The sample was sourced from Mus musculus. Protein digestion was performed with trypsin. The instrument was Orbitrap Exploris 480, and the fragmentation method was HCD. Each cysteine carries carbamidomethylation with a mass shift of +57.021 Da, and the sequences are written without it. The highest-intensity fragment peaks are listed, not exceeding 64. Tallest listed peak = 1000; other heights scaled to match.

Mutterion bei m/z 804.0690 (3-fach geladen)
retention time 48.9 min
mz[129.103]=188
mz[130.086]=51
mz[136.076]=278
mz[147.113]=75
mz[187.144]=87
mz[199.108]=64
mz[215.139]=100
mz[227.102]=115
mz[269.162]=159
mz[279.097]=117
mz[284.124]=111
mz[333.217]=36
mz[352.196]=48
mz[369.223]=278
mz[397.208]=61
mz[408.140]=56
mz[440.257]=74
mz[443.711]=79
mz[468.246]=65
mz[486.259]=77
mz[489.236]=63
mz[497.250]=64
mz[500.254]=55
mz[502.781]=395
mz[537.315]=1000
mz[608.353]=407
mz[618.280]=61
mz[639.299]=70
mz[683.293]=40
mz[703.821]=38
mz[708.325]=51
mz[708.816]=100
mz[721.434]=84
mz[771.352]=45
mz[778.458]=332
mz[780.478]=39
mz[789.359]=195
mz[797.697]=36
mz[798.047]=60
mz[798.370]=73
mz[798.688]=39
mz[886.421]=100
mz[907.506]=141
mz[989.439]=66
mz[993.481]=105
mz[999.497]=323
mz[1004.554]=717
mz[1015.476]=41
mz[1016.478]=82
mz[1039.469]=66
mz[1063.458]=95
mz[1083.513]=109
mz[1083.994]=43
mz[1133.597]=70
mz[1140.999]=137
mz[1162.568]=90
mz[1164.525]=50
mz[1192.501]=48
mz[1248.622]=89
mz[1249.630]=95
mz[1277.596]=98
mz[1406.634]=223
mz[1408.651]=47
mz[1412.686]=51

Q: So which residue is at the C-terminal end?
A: R = arginine.

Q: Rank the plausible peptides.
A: LTDSKEDPIYDEPEGLAPAPPR (very high)

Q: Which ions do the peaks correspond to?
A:
- 136.076: immonium Y
- 187.144: a2
- 199.108: int(EP-CO)
- 215.139: b2
- 227.102: int(EP)
- 269.162: y5^2
- 279.097: int(YD)
- 284.124: int(PEG)
- 352.196: y3-NH3
- 369.223: y3
- 397.208: int(PEGL)
- 408.140: int(YDE)
- 440.257: y4
- 443.711: b8^2
- 468.246: int(PEGLA)
- 489.236: int(DPIY)
- 500.254: b9^2
- 502.781: y10^2
- 537.315: y5
- 608.353: y6
- 618.280: int(PIYDE)
- 639.299: b11^2
- 703.821: b12^2
- 721.434: y7
- 771.352: b7-H2O
- 778.458: y8
- 789.359: b7
- 886.421: b8
- 907.506: y9
- 999.497: b9
- 1004.554: y10
- 1133.597: y11
- 1162.568: b10
- 1248.622: y12
- 1249.630: y12+i
- 1277.596: b11
- 1406.634: b12

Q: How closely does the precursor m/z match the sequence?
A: Using the theoretical m/z of 804.0639, one obtains an error of +6.3 ppm.

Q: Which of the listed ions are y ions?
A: y3, y4, y5, y6, y7, y8, y9, y10, y11 and y12.